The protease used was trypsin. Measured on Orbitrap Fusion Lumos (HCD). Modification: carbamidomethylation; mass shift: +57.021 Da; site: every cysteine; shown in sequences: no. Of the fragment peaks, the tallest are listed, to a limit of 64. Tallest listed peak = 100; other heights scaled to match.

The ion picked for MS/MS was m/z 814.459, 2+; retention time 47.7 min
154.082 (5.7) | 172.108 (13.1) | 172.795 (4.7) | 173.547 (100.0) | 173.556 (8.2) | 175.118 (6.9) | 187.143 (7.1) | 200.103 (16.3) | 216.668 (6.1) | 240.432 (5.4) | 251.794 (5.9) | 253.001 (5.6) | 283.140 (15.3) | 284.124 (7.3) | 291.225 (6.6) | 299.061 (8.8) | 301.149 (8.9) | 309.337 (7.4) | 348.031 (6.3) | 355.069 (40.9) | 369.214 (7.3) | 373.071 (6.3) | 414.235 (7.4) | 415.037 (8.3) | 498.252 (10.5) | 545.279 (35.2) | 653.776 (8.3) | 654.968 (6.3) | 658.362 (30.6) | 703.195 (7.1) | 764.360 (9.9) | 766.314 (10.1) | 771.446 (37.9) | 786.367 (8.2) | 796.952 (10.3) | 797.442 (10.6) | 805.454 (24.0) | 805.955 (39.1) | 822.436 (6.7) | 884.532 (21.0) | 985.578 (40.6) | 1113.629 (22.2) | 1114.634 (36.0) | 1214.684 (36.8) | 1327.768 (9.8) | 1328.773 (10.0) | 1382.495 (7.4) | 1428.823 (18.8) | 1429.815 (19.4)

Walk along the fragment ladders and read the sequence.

Neutral mass 1626.903 Da (precursor m/z 814.459, 2+).

y series, read from the C-terminus, beginning at water plus a proton (19.018):
y1 175.118: +156.100 = R
y? 545.279: +370.161 = a stretch of undetermined residues
y? 658.362: +113.083 = L/I
y? 771.446: +113.084 = L/I
y? 884.532: +113.086 = L/I
y? 985.578: +101.046 = T
y? 1113.629: +128.051 = Q
y? 1214.684: +101.055 = T
y? 1327.768: +113.084 = L/I
y? 1428.823: +101.055 = T
Spacing between the final y ion and MH+: 199.09 = a mass that would fit A + Q

Series: b; read from: N-terminus; start: a proton (1.007):
b2 200.103: +199.096 = a mass that would fit A + Q
b3 301.149: +101.046 = T
b4 414.235: +113.086 = L/I

What the steps support is [199.096]TLTQTLLL[370.161]R; they leave the rest open. Leu and Ile weigh the same, so both are written L.

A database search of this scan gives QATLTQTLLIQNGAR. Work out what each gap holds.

QA accounts for the 199.096 gap (calc. 199.096).
QNGA accounts for the 370.161 gap (calc. 370.160).
Its calculated mass is 1626.905 Da, and the precursor gives 1626.903.

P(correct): 0.99
Fragment assignments:
y1	175.118
y5	545.279
y6	658.362
y7	771.446
y8	884.532
y9	985.578
y10	1113.629
y11	1214.684
y12	1327.768
y13	1428.823
b2	200.103
b3	301.149
b4	414.235
b3-H2O	283.140
b3-NH3	284.124
b5-NH3	498.252
a2	172.108
prec-H2O 2+	805.454
prec-H2O 2+ isotope	805.955
y12 isotope	1328.773
y13 isotope	1429.815